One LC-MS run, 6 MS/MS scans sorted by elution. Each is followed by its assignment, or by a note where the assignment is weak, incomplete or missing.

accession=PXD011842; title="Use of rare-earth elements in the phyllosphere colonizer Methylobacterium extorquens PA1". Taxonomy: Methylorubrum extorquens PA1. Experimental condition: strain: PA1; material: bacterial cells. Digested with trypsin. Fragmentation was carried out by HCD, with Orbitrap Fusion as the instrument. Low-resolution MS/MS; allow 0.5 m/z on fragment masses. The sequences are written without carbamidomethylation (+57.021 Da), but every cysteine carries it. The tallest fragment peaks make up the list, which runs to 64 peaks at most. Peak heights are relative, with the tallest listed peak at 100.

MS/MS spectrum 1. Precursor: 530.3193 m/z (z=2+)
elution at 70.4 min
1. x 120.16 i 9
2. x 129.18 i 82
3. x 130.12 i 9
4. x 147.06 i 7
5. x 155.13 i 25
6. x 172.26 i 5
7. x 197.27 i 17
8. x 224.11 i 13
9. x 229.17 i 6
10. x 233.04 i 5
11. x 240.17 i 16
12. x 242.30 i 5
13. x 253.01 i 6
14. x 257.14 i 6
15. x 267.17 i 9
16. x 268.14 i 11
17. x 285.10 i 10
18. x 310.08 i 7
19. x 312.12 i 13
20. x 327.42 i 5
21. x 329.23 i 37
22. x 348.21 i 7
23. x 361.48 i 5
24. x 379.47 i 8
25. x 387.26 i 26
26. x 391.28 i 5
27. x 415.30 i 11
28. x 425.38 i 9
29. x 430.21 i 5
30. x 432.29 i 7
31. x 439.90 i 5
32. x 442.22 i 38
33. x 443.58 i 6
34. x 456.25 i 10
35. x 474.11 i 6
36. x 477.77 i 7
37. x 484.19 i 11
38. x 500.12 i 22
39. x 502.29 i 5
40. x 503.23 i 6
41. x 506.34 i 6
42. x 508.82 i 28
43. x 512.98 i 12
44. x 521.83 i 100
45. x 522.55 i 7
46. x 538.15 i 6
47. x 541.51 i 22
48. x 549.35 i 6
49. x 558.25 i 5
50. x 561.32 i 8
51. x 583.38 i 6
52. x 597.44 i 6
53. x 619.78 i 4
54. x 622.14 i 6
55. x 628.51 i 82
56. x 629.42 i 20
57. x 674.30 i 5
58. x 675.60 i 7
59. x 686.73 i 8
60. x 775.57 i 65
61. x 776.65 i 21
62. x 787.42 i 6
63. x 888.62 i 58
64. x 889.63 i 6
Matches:
1) (carb)-KLFSVLGPR (0.80)
2) K(carb)LFSVLGPR (0.10)
The doubt is over which residue is modified.
Explained peaks for the leading candidate:
1. x 120.16 i 9 ann Imm-F
2. x 129.18 i 82 ann n/a
3. x 130.12 i 9 ann n/a
4. x 147.06 i 7 ann n/a
5. x 155.13 i 25 ann n/a
6. x 172.26 i 5 ann b1
7. x 197.27 i 17 ann n/a
8. x 224.11 i 13 ann n/a
9. x 229.17 i 6 ann n/a
10. x 233.04 i 5 ann n/a
11. x 240.17 i 16 ann n/a
12. x 242.30 i 5 ann n/a
13. x 253.01 i 6 ann n/a
14. x 257.14 i 6 ann a2
15. x 267.17 i 9 ann b2-H2O
16. x 268.14 i 11 ann b2-NH3
17. x 285.10 i 10 ann b2
18. x 310.08 i 7 ann n/a
19. x 312.12 i 13 ann y3-NH3
20. x 327.42 i 5 ann n/a
21. x 329.23 i 37 ann y3
22. x 348.21 i 7 ann n/a
23. x 361.48 i 5 ann n/a
24. x 379.47 i 8 ann y7-H2O(2+)
25. x 387.26 i 26 ann n/a
26. x 391.28 i 5 ann n/a
27. x 415.30 i 11 ann b3-NH3
28. x 425.38 i 9 ann y4-NH3
29. x 430.21 i 5 ann n/a
30. x 432.29 i 7 ann b3
31. x 439.90 i 5 ann n/a
32. x 442.22 i 38 ann y4
33. x 443.58 i 6 ann n/a
34. x 456.25 i 10 ann n/a
35. x 474.11 i 6 ann n/a
36. x 477.77 i 7 ann n/a
37. x 484.19 i 11 ann n/a
38. x 500.12 i 22 ann n/a
39. x 502.29 i 5 ann b4-NH3
40. x 503.23 i 6 ann n/a
41. x 506.34 i 6 ann n/a
42. x 508.82 i 28 ann n/a
43. x 512.98 i 12 ann n/a
44. x 521.83 i 100 ann n/a
45. x 522.55 i 7 ann n/a
46. x 538.15 i 6 ann n/a
47. x 541.51 i 22 ann y5
48. x 549.35 i 6 ann n/a
49. x 558.25 i 5 ann n/a
50. x 561.32 i 8 ann n/a
51. x 583.38 i 6 ann n/a
52. x 597.44 i 6 ann n/a
53. x 619.78 i 4 ann n/a
54. x 622.14 i 6 ann n/a
55. x 628.51 i 82 ann y6
56. x 629.42 i 20 ann y6 M+1
57. x 674.30 i 5 ann n/a
58. x 675.60 i 7 ann n/a
59. x 686.73 i 8 ann n/a
60. x 775.57 i 65 ann y7
61. x 776.65 i 21 ann y7 M+1
62. x 787.42 i 6 ann n/a
63. x 888.62 i 58 ann y8
64. x 889.63 i 6 ann y8 M+1

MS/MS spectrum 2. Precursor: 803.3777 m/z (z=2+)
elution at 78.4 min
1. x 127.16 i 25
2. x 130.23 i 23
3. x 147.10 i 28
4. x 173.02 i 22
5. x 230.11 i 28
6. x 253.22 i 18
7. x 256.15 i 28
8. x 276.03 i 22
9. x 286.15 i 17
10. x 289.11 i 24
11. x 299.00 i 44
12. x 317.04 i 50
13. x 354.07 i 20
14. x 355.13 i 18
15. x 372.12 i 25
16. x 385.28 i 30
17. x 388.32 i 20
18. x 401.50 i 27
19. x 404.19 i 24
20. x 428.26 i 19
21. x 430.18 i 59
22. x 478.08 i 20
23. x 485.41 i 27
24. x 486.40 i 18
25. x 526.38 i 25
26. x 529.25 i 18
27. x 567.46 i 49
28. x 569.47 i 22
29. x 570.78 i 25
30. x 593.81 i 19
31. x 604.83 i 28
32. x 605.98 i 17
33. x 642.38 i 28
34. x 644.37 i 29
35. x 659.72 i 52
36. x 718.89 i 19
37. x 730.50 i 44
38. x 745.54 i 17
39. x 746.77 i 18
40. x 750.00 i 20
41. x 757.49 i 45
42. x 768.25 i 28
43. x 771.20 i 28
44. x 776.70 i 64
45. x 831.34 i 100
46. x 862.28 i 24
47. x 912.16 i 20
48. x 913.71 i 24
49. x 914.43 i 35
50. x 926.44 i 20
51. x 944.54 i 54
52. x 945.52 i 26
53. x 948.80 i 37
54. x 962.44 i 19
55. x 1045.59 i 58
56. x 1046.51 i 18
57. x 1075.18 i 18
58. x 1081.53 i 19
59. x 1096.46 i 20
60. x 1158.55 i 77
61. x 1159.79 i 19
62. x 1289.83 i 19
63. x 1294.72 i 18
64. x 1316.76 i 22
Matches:
1) N(deam)GGSMLTLTYYGAEK (0.98)
Formula: C70H108N16O25S
Bond coverage: 12 of 14
Order not fixed by the main ion series: N1-G2, G12-A13
Explained peaks:
1. x 127.16 i 25 ann n/a
2. x 130.23 i 23 ann n/a
3. x 147.10 i 28 ann y1
4. x 173.02 i 22 ann b2
5. x 230.11 i 28 ann b3
6. x 253.22 i 18 ann n/a
7. x 256.15 i 28 ann n/a
8. x 276.03 i 22 ann y2
9. x 286.15 i 17 ann n/a
10. x 289.11 i 24 ann a4
11. x 299.00 i 44 ann b4-H2O
12. x 317.04 i 50 ann b4
13. x 354.07 i 20 ann n/a
14. x 355.13 i 18 ann n/a
15. x 372.12 i 25 ann n/a
16. x 385.28 i 30 ann n/a
17. x 388.32 i 20 ann n/a
18. x 401.50 i 27 ann n/a
19. x 404.19 i 24 ann y4
20. x 428.26 i 19 ann n/a
21. x 430.18 i 59 ann b5-H2O
22. x 478.08 i 20 ann n/a
23. x 485.41 i 27 ann n/a
24. x 486.40 i 18 ann n/a
25. x 526.38 i 25 ann n/a
26. x 529.25 i 18 ann n/a
27. x 567.46 i 49 ann y5
28. x 569.47 i 22 ann n/a
29. x 570.78 i 25 ann n/a
30. x 593.81 i 19 ann n/a
31. x 604.83 i 28 ann n/a
32. x 605.98 i 17 ann n/a
33. x 642.38 i 28 ann n/a
34. x 644.37 i 29 ann b7-H2O
35. x 659.72 i 52 ann n/a
36. x 718.89 i 19 ann n/a
37. x 730.50 i 44 ann y6
38. x 745.54 i 17 ann n/a
39. x 746.77 i 18 ann n/a
40. x 750.00 i 20 ann n/a
41. x 757.49 i 45 ann n/a
42. x 768.25 i 28 ann n/a
43. x 771.20 i 28 ann n/a
44. x 776.70 i 64 ann n/a
45. x 831.34 i 100 ann y7
46. x 862.28 i 24 ann n/a
47. x 912.16 i 20 ann n/a
48. x 913.71 i 24 ann n/a
49. x 914.43 i 35 ann n/a
50. x 926.44 i 20 ann y8-H2O
51. x 944.54 i 54 ann y8
52. x 945.52 i 26 ann y8 M+1
53. x 948.80 i 37 ann n/a
54. x 962.44 i 19 ann n/a
55. x 1045.59 i 58 ann y9
56. x 1046.51 i 18 ann y9 M+1
57. x 1075.18 i 18 ann n/a
58. x 1081.53 i 19 ann n/a
59. x 1096.46 i 20 ann n/a
60. x 1158.55 i 77 ann y10
61. x 1159.79 i 19 ann n/a
62. x 1289.83 i 19 ann y11
63. x 1294.72 i 18 ann n/a
64. x 1316.76 i 22 ann n/a

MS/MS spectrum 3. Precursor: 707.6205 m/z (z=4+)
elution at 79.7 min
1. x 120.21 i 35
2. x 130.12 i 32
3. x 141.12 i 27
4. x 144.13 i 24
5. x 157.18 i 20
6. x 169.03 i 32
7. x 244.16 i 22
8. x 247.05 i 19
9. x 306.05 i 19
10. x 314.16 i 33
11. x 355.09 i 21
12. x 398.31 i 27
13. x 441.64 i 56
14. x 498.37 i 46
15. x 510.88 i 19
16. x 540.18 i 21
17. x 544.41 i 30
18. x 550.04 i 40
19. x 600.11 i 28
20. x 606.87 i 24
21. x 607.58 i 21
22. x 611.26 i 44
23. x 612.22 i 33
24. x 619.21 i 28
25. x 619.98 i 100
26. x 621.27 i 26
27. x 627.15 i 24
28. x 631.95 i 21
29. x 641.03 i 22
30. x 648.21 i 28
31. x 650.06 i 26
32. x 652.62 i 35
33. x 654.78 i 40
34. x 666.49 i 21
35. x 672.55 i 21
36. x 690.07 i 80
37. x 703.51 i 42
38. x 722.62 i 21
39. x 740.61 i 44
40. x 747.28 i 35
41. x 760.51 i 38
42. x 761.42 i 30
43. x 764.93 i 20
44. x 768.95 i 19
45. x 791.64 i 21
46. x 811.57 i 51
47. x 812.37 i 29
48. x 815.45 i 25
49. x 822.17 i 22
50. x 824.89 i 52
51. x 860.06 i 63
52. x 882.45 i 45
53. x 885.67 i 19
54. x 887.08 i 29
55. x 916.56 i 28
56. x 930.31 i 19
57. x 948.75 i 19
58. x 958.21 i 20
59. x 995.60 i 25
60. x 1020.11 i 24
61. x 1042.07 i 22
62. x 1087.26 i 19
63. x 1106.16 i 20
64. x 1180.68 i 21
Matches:
1) APAWVEAGERLPPGTDAILAAEGLEHR isolated at M+1 (0.99)
Formula: C125H196N36O39
Bond coverage: 11 of 26
Order not fixed by the main ion series: A1-P2, A3-E6, A7-L11, P12-T15, G23-R27
Explained peaks:
1. x 120.21 i 35 ann n/a
2. x 130.12 i 32 ann n/a
3. x 141.12 i 27 ann a2
4. x 144.13 i 24 ann n/a
5. x 157.18 i 20 ann n/a
6. x 169.03 i 32 ann b2
7. x 244.16 i 22 ann n/a
8. x 247.05 i 19 ann n/a
9. x 306.05 i 19 ann n/a
10. x 314.16 i 33 ann n/a
11. x 355.09 i 21 ann n/a
12. x 398.31 i 27 ann n/a
13. x 441.64 i 56 ann n/a
14. x 498.37 i 46 ann y9(2+)
15. x 510.88 i 19 ann n/a
16. x 540.18 i 21 ann n/a
17. x 544.41 i 30 ann n/a
18. x 550.04 i 40 ann y16(3+)
19. x 600.11 i 28 ann n/a
20. x 606.87 i 24 ann n/a
21. x 607.58 i 21 ann n/a
22. x 611.26 i 44 ann y5
23. x 612.22 i 33 ann n/a
24. x 619.21 i 28 ann n/a
25. x 619.98 i 100 ann n/a
26. x 621.27 i 26 ann n/a
27. x 627.15 i 24 ann n/a
28. x 631.95 i 21 ann n/a
29. x 641.03 i 22 ann n/a
30. x 648.21 i 28 ann y12(2+)
31. x 650.06 i 26 ann n/a
32. x 652.62 i 35 ann n/a
33. x 654.78 i 40 ann n/a
34. x 666.49 i 21 ann n/a
35. x 672.55 i 21 ann n/a
36. x 690.07 i 80 ann n/a
37. x 703.51 i 42 ann n/a
38. x 722.62 i 21 ann n/a
39. x 740.61 i 44 ann y6
40. x 747.28 i 35 ann n/a
41. x 760.51 i 38 ann n/a
42. x 761.42 i 30 ann n/a
43. x 764.93 i 20 ann n/a
44. x 768.95 i 19 ann n/a
45. x 791.64 i 21 ann n/a
46. x 811.57 i 51 ann y7
47. x 812.37 i 29 ann n/a
48. x 815.45 i 25 ann n/a
49. x 822.17 i 22 ann n/a
50. x 824.89 i 52 ann b16(2+)
51. x 860.06 i 63 ann b17(2+)
52. x 882.45 i 45 ann y8
53. x 885.67 i 19 ann n/a
54. x 887.08 i 29 ann y25(3+)
55. x 916.56 i 28 ann b18(2+)
56. x 930.31 i 19 ann n/a
57. x 948.75 i 19 ann n/a
58. x 958.21 i 20 ann n/a
59. x 995.60 i 25 ann y9
60. x 1020.11 i 24 ann n/a
61. x 1042.07 i 22 ann n/a
62. x 1087.26 i 19 ann y21(2+)
63. x 1106.16 i 20 ann n/a
64. x 1180.68 i 21 ann b11

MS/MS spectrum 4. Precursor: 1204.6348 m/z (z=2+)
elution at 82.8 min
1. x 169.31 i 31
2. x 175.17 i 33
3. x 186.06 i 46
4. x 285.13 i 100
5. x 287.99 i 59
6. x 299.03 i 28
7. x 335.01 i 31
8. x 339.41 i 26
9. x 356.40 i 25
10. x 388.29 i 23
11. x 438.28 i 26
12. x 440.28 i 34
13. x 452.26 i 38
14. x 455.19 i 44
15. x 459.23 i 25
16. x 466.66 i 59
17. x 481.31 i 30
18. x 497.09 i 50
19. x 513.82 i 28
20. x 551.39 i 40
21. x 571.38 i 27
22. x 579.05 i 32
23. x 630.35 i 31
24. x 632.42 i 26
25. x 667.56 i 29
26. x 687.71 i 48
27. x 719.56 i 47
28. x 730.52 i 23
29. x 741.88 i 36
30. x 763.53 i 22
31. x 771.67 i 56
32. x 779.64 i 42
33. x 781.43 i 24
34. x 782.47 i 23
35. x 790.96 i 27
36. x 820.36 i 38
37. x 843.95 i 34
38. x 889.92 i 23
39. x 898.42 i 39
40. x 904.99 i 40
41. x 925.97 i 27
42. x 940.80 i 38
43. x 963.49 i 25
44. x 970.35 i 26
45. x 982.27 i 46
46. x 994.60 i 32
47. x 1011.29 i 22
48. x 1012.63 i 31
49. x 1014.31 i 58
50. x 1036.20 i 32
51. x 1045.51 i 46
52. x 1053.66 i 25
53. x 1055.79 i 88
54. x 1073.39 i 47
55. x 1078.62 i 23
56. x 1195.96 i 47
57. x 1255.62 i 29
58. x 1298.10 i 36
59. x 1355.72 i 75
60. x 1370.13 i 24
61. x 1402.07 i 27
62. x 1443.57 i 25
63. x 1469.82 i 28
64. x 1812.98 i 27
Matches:
1) GQVVVLAGGTGNPYFTTDTAAVLR isolated at M+1 (0.80)
Explained peaks:
1. x 169.31 i 31 ann n/a
2. x 175.17 i 33 ann y1
3. x 186.06 i 46 ann b2
4. x 285.13 i 100 ann b3
5. x 287.99 i 59 ann y2
6. x 299.03 i 28 ann n/a
7. x 335.01 i 31 ann n/a
8. x 339.41 i 26 ann n/a
9. x 356.40 i 25 ann a4
10. x 388.29 i 23 ann n/a
11. x 438.28 i 26 ann n/a
12. x 440.28 i 34 ann y4-H2O
13. x 452.26 i 38 ann n/a
14. x 455.19 i 44 ann n/a
15. x 459.23 i 25 ann n/a
16. x 466.66 i 59 ann n/a
17. x 481.31 i 30 ann n/a
18. x 497.09 i 50 ann n/a
19. x 513.82 i 28 ann n/a
20. x 551.39 i 40 ann n/a
21. x 571.38 i 27 ann n/a
22. x 579.05 i 32 ann n/a
23. x 630.35 i 31 ann y6
24. x 632.42 i 26 ann n/a
25. x 667.56 i 29 ann b7
26. x 687.71 i 48 ann n/a
27. x 719.56 i 47 ann n/a
28. x 730.52 i 23 ann n/a
29. x 741.88 i 36 ann n/a
30. x 763.53 i 22 ann b9-H2O or y14(2+)
31. x 771.67 i 56 ann n/a
32. x 779.64 i 42 ann n/a
33. x 781.43 i 24 ann b9
34. x 782.47 i 23 ann n/a
35. x 790.96 i 27 ann n/a
36. x 820.36 i 38 ann n/a
37. x 843.95 i 34 ann n/a
38. x 889.92 i 23 ann n/a
39. x 898.42 i 39 ann n/a
40. x 904.99 i 40 ann n/a
41. x 925.97 i 27 ann n/a
42. x 940.80 i 38 ann n/a
43. x 963.49 i 25 ann n/a
44. x 970.35 i 26 ann n/a
45. x 982.27 i 46 ann n/a
46. x 994.60 i 32 ann n/a
47. x 1011.29 i 22 ann n/a
48. x 1012.63 i 31 ann y20(2+)
49. x 1014.31 i 58 ann n/a
50. x 1036.20 i 32 ann n/a
51. x 1045.51 i 46 ann n/a
52. x 1053.66 i 25 ann b12
53. x 1055.79 i 88 ann n/a
54. x 1073.39 i 47 ann n/a
55. x 1078.62 i 23 ann n/a
56. x 1195.96 i 47 ann precursor-NH3(2+)
57. x 1255.62 i 29 ann n/a
58. x 1298.10 i 36 ann n/a
59. x 1355.72 i 75 ann n/a
60. x 1370.13 i 24 ann n/a
61. x 1402.07 i 27 ann n/a
62. x 1443.57 i 25 ann b15-NH3
63. x 1469.82 i 28 ann n/a
64. x 1812.98 i 27 ann n/a

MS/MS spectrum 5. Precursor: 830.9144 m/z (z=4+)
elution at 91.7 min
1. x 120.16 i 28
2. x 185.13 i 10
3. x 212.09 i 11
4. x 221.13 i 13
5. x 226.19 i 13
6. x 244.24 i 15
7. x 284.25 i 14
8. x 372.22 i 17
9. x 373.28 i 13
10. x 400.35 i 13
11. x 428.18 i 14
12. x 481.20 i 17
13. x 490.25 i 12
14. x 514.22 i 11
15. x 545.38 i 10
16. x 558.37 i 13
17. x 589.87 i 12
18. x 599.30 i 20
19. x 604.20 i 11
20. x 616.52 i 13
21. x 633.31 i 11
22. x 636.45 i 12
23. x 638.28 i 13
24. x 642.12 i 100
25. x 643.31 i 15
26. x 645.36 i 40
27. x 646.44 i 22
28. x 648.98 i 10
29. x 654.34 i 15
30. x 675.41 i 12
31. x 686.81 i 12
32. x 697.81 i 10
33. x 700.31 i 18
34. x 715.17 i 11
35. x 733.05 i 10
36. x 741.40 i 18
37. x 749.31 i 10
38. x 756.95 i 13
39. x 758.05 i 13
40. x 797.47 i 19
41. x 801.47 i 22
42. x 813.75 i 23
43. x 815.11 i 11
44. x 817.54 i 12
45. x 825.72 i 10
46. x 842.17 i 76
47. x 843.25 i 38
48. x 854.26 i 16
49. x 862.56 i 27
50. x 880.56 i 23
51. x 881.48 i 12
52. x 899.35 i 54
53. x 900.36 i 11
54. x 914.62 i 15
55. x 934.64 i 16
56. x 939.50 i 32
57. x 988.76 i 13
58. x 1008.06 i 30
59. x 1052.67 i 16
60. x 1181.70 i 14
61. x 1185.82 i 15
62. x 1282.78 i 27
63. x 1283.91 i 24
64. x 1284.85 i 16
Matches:
1) MYIHTSFPNN(deam)TFALGLDDPGTILWQDKPK (0.35)
2) MYIHTSFPN(deam)NTFALGLDDPGTILWQDKPK (0.35)
The doubt is over which residue is modified.
Explained peaks for the leading candidate:
1. x 120.16 i 28 ann Imm-F
2. x 185.13 i 10 ann n/a
3. x 212.09 i 11 ann n/a
4. x 221.13 i 13 ann n/a
5. x 226.19 i 13 ann y2-H2O
6. x 244.24 i 15 ann y2
7. x 284.25 i 14 ann n/a
8. x 372.22 i 17 ann y3
9. x 373.28 i 13 ann n/a
10. x 400.35 i 13 ann n/a
11. x 428.18 i 14 ann n/a
12. x 481.20 i 17 ann n/a
13. x 490.25 i 12 ann n/a
14. x 514.22 i 11 ann n/a
15. x 545.38 i 10 ann b4
16. x 558.37 i 13 ann n/a
17. x 589.87 i 12 ann n/a
18. x 599.30 i 20 ann n/a
19. x 604.20 i 11 ann n/a
20. x 616.52 i 13 ann n/a
21. x 633.31 i 11 ann n/a
22. x 636.45 i 12 ann n/a
23. x 638.28 i 13 ann n/a
24. x 642.12 i 100 ann y11(2+)
25. x 643.31 i 15 ann n/a
26. x 645.36 i 40 ann n/a
27. x 646.44 i 22 ann n/a
28. x 648.98 i 10 ann n/a
29. x 654.34 i 15 ann b11(2+)
30. x 675.41 i 12 ann n/a
31. x 686.81 i 12 ann n/a
32. x 697.81 i 10 ann n/a
33. x 700.31 i 18 ann n/a
34. x 715.17 i 11 ann n/a
35. x 733.05 i 10 ann n/a
36. x 741.40 i 18 ann n/a
37. x 749.31 i 10 ann n/a
38. x 756.95 i 13 ann y13(2+)
39. x 758.05 i 13 ann n/a
40. x 797.47 i 19 ann n/a
41. x 801.47 i 22 ann y6
42. x 813.75 i 23 ann y14(2+)
43. x 815.11 i 11 ann n/a
44. x 817.54 i 12 ann n/a
45. x 825.72 i 10 ann n/a
46. x 842.17 i 76 ann y15(2+)
47. x 843.25 i 38 ann n/a
48. x 854.26 i 16 ann n/a
49. x 862.56 i 27 ann n/a
50. x 880.56 i 23 ann b7
51. x 881.48 i 12 ann b7 M+1
52. x 899.35 i 54 ann n/a
53. x 900.36 i 11 ann n/a
54. x 914.62 i 15 ann y7
55. x 934.64 i 16 ann n/a
56. x 939.50 i 32 ann n/a
57. x 988.76 i 13 ann n/a
58. x 1008.06 i 30 ann n/a
59. x 1052.67 i 16 ann n/a
60. x 1181.70 i 14 ann n/a
61. x 1185.82 i 15 ann y10
62. x 1282.78 i 27 ann y11
63. x 1283.91 i 24 ann y11 M+1
64. x 1284.85 i 16 ann n/a

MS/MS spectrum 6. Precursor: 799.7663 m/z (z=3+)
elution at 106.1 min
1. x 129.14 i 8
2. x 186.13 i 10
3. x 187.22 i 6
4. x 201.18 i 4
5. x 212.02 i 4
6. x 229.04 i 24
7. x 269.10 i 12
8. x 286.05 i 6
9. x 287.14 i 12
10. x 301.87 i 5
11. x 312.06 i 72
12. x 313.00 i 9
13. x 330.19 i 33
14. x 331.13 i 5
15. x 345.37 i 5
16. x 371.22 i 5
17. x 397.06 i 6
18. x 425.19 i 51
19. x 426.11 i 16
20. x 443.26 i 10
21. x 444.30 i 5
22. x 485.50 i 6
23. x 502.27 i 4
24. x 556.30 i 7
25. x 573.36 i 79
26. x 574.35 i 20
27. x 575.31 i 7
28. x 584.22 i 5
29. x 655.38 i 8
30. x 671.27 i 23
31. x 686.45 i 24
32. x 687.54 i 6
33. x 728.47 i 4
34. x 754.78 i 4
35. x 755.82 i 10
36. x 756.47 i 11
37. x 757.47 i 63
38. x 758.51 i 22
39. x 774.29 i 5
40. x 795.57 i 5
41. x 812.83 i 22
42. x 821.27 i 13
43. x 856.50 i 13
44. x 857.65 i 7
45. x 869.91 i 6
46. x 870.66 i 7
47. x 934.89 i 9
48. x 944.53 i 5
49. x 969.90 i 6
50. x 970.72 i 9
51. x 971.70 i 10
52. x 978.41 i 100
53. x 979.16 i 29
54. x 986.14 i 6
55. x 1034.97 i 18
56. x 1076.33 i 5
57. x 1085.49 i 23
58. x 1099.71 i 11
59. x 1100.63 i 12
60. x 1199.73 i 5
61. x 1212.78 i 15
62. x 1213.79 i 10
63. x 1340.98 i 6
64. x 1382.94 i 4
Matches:
1) (carb)-GQTISEDLGIKLENVALPMLGR (0.85)
Formula: C103H177N29O34S
Bond coverage: 17 of 21
Order not fixed by the main ion series: G1-Q2, P18-M19, L20-R22
Explained peaks:
1. x 129.14 i 8 ann n/a
2. x 186.13 i 10 ann n/a
3. x 187.22 i 6 ann n/a
4. x 201.18 i 4 ann a2
5. x 212.02 i 4 ann b2-NH3
6. x 229.04 i 24 ann b2
7. x 269.10 i 12 ann n/a
8. x 286.05 i 6 ann n/a
9. x 287.14 i 12 ann y5(2+)
10. x 301.87 i 5 ann n/a
11. x 312.06 i 72 ann n/a
12. x 313.00 i 9 ann n/a
13. x 330.19 i 33 ann b3
14. x 331.13 i 5 ann n/a
15. x 345.37 i 5 ann y3
16. x 371.22 i 5 ann n/a
17. x 397.06 i 6 ann n/a
18. x 425.19 i 51 ann b4-H2O
19. x 426.11 i 16 ann b4-H2O M+1
20. x 443.26 i 10 ann b4
21. x 444.30 i 5 ann n/a
22. x 485.50 i 6 ann n/a
23. x 502.27 i 4 ann a5
24. x 556.30 i 7 ann y5-NH3
25. x 573.36 i 79 ann y5
26. x 574.35 i 20 ann y5 M+1
27. x 575.31 i 7 ann n/a
28. x 584.22 i 5 ann n/a
29. x 655.38 i 8 ann n/a
30. x 671.27 i 23 ann y12(2+)
31. x 686.45 i 24 ann y6
32. x 687.54 i 6 ann y6 M+1
33. x 728.47 i 4 ann n/a
34. x 754.78 i 4 ann n/a
35. x 755.82 i 10 ann y14(2+)
36. x 756.47 i 11 ann n/a
37. x 757.47 i 63 ann y7
38. x 758.51 i 22 ann y7 M+1
39. x 774.29 i 5 ann b7
40. x 795.57 i 5 ann n/a
41. x 812.83 i 22 ann y15(2+)
42. x 821.27 i 13 ann b15(2+)
43. x 856.50 i 13 ann y8
44. x 857.65 i 7 ann y8 M+1
45. x 869.91 i 6 ann y16(2+)
46. x 870.66 i 7 ann n/a
47. x 934.89 i 9 ann y17(2+)
48. x 944.53 i 5 ann b9
49. x 969.90 i 6 ann n/a
50. x 970.72 i 9 ann y9
51. x 971.70 i 10 ann n/a
52. x 978.41 i 100 ann y18(2+)
53. x 979.16 i 29 ann n/a
54. x 986.14 i 6 ann n/a
55. x 1034.97 i 18 ann y19(2+)
56. x 1076.33 i 5 ann y20-H2O(2+)
57. x 1085.49 i 23 ann y20(2+)
58. x 1099.71 i 11 ann y10
59. x 1100.63 i 12 ann n/a
60. x 1199.73 i 5 ann n/a
61. x 1212.78 i 15 ann y11
62. x 1213.79 i 10 ann y11 M+1
63. x 1340.98 i 6 ann n/a
64. x 1382.94 i 4 ann n/a